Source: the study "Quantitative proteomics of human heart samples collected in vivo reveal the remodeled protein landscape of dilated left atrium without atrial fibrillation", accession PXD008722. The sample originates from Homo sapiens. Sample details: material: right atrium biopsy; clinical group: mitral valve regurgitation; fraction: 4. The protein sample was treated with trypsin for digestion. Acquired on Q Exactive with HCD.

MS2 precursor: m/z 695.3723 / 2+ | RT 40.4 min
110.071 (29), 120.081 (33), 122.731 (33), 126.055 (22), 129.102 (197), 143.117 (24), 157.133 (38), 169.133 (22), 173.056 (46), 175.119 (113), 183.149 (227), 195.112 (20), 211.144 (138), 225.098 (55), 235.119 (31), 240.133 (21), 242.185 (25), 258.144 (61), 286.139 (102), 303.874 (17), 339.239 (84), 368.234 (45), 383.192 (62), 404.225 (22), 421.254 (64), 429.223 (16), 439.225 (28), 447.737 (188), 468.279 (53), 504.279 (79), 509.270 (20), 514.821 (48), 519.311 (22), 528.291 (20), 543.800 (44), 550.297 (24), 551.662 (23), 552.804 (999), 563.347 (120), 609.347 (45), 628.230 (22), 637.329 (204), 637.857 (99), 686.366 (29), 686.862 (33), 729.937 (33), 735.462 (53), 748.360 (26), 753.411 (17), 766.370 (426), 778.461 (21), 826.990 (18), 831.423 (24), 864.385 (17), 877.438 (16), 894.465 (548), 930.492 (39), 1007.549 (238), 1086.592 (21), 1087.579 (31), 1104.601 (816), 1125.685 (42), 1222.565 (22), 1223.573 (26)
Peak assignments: imm(F) = 120.081 | b2 = 173.056 | y1 = 175.119 | LP-CO internal = 183.149 | LP internal = 211.144 | LK internal = 242.185 | a3 = 258.144 | b3 = 286.139 | PLK internal = 339.239 | b4 = 383.192 | y3-NH3 = 404.225 | y3 = 421.254 | y7-NH3++ = 439.225 | y7++ = 447.737 | PLKE internal = 468.279 | y8++ = 504.279 | y9-H2O++ = 543.800 | y4 = 550.297 | y9++ = 552.804 | y10++ = 609.347 | y5 = 637.329 | y11++ = 637.857 | parent-H2O++ = 686.366 | parent-NH3++ = 686.862 | y6-H2O = 748.360 | b7 = 753.411 | y6 = 766.370 | y7-NH3 = 877.438 | y7 = 894.465 | y8 = 1007.549 | y9-H2O = 1086.592 | y9-NH3 = 1087.579 | y9 = 1104.601
Proposed peptide: DGLPLKESEFVR
Assignment confidence: very strong, 99%
Mods: none
Formula: C62H100N16O20
Mass error: +0.0 ppm
Backbone bonds with an ion: 10 of 11
Species: Homo sapiens
Observed mass: 1388.730 Da